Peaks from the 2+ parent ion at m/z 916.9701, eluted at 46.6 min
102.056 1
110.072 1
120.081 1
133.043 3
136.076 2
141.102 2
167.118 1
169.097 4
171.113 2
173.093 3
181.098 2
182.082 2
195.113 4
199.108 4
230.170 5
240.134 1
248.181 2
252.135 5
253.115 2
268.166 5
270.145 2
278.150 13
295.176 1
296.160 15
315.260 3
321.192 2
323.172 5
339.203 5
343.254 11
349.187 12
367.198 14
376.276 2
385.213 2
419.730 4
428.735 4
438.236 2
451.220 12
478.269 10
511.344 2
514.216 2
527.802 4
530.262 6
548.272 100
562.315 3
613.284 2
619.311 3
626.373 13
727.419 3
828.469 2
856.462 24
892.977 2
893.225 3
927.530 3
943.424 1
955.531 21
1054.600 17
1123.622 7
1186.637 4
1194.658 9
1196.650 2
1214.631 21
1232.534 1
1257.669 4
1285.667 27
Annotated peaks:
y1+: 182.082
y4+: 451.220
y5+: 548.272
y6+: 619.311
b1+: 343.254
b3+: 511.344
b4+: 626.373
b5+: 727.419
b6+: 856.462
b7+: 955.531
b8+: 1054.600
b9+: 1214.631
b10+: 1285.667
y5-H2O+: 530.262
a1+: 315.260
a6+: 828.469
a7+: 927.530
a9+: 1186.637
a10+: 1257.669
int. PA-CO: 141.102
int. PP-CO: 167.118
int. PA: 169.097
int. PT-CO: 171.113
int. TA: 173.093
int. PT-H2O: 181.098
int. PP: 195.113
int. PT: 199.108
int. PTA-H2O: 252.135
int. PTA: 270.145
int. PPT-H2O: 278.150
int. PPT: 296.160
int. APPT: 367.198
int. PADTE: 514.216
int. PADTEV: 613.284
Imm-E: 102.056
Imm-C(cam): 133.043
Imm-Y: 136.076
tag ion: 230.170
Likeliest peptide: [TMT6plex]-LPADTEVVC[Carbamidomethyl]APPTAY (prob. 0.99)
Modified residues: a TMT 6/10/11-plex tag on the N-terminus and carbamidomethylation on C9 | Molecular formula: C79[13C]4H130N17[15N]O26S | Precursor mass error: +1.5 ppm | Matched intensity: 80% | Bonds covered: 11 of 14 | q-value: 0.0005 | Order not fixed by the main ion series: P2-A3, P12-A14

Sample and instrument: The biological material was derived from Rattus norvegicus. The sample: material: adenohypophysis; multiplexed conditions: negative control and GnRH (gonadorelin) treated. Proteins were subjected to digestion with trypsin. The mass spectrometer used was Q Exactive HF, with HCD as the fragmentation method.